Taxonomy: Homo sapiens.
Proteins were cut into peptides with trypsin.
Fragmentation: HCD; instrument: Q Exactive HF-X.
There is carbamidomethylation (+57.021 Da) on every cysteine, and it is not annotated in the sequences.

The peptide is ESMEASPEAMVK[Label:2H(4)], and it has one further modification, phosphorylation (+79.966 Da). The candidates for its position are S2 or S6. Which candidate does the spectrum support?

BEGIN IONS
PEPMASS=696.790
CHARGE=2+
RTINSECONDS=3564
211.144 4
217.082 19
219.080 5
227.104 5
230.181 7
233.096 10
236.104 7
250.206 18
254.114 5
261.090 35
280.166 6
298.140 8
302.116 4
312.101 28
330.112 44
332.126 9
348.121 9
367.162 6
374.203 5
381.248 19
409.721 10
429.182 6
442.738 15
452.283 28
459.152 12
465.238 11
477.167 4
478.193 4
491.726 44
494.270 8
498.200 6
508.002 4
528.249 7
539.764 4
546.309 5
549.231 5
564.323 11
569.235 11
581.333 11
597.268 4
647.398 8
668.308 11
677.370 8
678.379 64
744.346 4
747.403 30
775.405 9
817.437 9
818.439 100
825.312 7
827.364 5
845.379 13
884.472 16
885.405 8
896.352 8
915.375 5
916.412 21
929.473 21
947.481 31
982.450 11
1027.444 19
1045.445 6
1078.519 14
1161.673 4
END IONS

Ion evidence (b(2) at 217.082, y(7) at 845.379 and y(8) at 916.412) fits S6, not S2. Modified at S6: ESMEAS[Phospho]PEAMVK[Label:2H(4)].

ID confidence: near certain, 99%
Peak identities:
217.082 → b(2)
219.080 → int SM
227.104 → int PE
233.096 → int ME-CO
250.206 → y(2)
261.090 → int ME
298.140 → int PEA
330.112 → b(3)-H2O
332.126 → int MEA
348.121 → b(3)
374.203 → y(7)-H3PO4++
381.248 → y(3)
409.721 → y(8)-H3PO4++
429.182 → int PEAM
452.283 → y(4)
459.152 → b(4)-H2O
477.167 → b(4)
528.249 → int PEAMV
539.764 → y(10)-H3PO4++
581.333 → y(5)
678.379 → y(6)
747.403 → y(7)-H3PO4
818.439 → y(8)-H3PO4
827.364 → y(7)-H2O
845.379 → y(7)
916.412 → y(8)
947.481 → y(9)-H3PO4
1027.444 → y(9)-H2O
1045.445 → y(9)
1078.519 → y(10)-H3PO4